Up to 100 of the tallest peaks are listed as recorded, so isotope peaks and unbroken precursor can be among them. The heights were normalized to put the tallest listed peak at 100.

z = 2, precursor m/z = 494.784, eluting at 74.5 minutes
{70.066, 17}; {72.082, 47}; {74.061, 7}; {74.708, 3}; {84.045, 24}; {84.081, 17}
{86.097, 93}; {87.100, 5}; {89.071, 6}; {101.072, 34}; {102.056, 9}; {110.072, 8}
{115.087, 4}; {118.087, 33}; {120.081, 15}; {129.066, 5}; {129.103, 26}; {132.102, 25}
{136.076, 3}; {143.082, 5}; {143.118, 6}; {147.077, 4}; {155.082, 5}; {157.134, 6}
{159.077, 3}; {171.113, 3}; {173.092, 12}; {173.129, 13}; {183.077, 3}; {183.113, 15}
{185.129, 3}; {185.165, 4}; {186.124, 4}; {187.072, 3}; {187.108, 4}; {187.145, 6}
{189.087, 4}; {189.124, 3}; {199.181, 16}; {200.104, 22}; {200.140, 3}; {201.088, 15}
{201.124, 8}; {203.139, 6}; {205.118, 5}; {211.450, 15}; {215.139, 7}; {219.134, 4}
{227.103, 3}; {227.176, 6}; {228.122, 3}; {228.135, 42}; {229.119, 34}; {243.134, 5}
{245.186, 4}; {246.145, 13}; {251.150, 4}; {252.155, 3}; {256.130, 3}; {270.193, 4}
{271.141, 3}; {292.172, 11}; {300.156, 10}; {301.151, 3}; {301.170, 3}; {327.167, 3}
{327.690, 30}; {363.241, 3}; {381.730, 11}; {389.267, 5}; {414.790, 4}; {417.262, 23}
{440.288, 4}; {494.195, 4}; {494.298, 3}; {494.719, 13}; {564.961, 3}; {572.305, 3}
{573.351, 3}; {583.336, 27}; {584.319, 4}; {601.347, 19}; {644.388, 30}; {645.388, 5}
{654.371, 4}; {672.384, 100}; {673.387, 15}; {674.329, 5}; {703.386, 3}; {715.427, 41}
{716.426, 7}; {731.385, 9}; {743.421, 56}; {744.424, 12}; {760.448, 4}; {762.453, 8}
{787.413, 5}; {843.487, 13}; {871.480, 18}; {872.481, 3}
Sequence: RLFPSAAQV, 99%
Mods: none; Calculated monoisotopic mass: 987.5502 Da; Share of listed intensity explained: 68%; Protein's organism: Homo sapiens; Order taken from the database: R1-L2, P4-S5
Peaks accounted for: 118.087 y1 +V, 246.145 y2 +Q, 572.305 y6, 270.193 b2 +RL, 417.262 b3 +F, 601.347 b5 +PS, 672.384 b6 +A, 743.421 b7 +A, 871.480 b8 +Q, 228.135 y2-H2O, 229.119 y2-NH3, 300.156 y3-NH3, 583.336 b5-H2O, 584.319 b5-NH3, 292.172 b5-H2O(2+), 654.371 b6-H2O, 327.690 b6-H2O(2+), 389.267 a3, 573.351 a5, 644.388 a6, 715.427 a7, 843.487 a8, 115.087 internal-AA-CO, 143.082 internal-AA, 159.077 internal-SA, 200.104 internal-AQ, 256.130 internal-PSA, 271.141 internal-AAQ, 327.167 internal-PSAA, 70.066 imm(P), 72.082 imm(V), 84.045 imm(Q-NH3), 86.097 imm(L/I), 101.072 imm(Q), 120.081 imm(F), 87.100 imm(L/I) iso1, 645.388 a6 iso1, 673.387 b6 iso1, 716.426 a7 iso1, 744.424 b7 iso1, 872.481 b8 iso1

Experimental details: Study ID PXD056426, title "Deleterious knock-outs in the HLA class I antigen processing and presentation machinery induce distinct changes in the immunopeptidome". Derived from Homo sapiens. Experimental condition: strain: HAP1; material: cultured cells; extract: HLA class I immunopeptides (W6/32 immunoprecipitation). The peptides were measured without protease digestion. Instrument and fragmentation method: Q Exactive HF, HCD.